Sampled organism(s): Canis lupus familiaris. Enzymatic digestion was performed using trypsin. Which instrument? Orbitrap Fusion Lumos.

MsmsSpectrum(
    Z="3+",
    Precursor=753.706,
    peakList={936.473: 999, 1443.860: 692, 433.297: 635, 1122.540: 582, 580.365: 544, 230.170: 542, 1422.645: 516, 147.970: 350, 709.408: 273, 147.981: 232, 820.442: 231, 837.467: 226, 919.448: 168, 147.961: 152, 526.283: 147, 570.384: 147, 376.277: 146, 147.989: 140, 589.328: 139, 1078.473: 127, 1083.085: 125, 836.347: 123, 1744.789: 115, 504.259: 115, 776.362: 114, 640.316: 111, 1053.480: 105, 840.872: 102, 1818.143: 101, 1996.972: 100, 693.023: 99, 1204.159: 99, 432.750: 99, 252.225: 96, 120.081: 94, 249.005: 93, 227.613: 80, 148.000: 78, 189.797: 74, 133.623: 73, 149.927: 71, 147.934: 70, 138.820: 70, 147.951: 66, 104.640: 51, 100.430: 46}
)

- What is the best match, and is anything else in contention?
  (tmt)-RYGSQDADGQDQEFGK(tmt), probability 99%

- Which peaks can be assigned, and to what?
  120.081 -> imm. F, 230.170 -> whole tag, 376.277 -> y1, 433.297 -> y2, 504.259 -> b7(2+), 580.365 -> y3, 589.328 -> b3-17, 709.408 -> y4, 820.442 -> y5-17, 837.467 -> y5, 919.448 -> b6-17, 936.473 -> b6, 1122.540 -> b8, 1422.645 -> b11